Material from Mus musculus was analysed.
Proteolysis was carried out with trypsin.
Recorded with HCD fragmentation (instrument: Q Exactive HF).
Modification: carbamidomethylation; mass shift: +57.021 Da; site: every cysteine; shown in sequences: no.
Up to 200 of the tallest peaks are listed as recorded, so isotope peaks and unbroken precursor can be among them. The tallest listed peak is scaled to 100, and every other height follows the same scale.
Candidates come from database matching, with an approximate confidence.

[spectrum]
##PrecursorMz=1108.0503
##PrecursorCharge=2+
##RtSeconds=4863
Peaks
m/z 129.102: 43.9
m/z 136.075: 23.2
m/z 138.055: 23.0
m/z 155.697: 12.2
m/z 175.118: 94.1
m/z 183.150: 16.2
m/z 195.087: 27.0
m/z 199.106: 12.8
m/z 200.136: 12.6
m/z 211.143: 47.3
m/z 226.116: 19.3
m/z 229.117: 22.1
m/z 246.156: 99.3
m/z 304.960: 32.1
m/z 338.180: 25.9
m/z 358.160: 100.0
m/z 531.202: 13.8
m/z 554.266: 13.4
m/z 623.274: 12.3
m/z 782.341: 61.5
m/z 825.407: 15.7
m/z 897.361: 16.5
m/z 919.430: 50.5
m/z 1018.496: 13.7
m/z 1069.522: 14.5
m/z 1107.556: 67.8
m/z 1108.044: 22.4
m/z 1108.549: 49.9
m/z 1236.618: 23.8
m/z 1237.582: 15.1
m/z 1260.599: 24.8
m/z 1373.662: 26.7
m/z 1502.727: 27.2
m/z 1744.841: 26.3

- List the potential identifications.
  #1 IDEINKELNQVMEQLGDAR (prob. 99%)

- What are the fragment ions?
  b3: 358.160
y2: 246.156
y1: 175.118
y8: 919.430
y13: 1502.727
y12: 1373.662
y15: 1744.841
y11: 1260.599
b2: 229.117
b7-NH3: 825.407
y9: 1018.496

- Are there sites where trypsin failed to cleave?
  1, after K6.

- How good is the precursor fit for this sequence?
  Calculation gives m/z 1108.0548, hence an error of -4.1 ppm.

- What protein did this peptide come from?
  Structural maintenance of chromosomes protein 1A (Smc1a, Q9CU62), residues 470 to 488.

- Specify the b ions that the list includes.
  b2 and b3.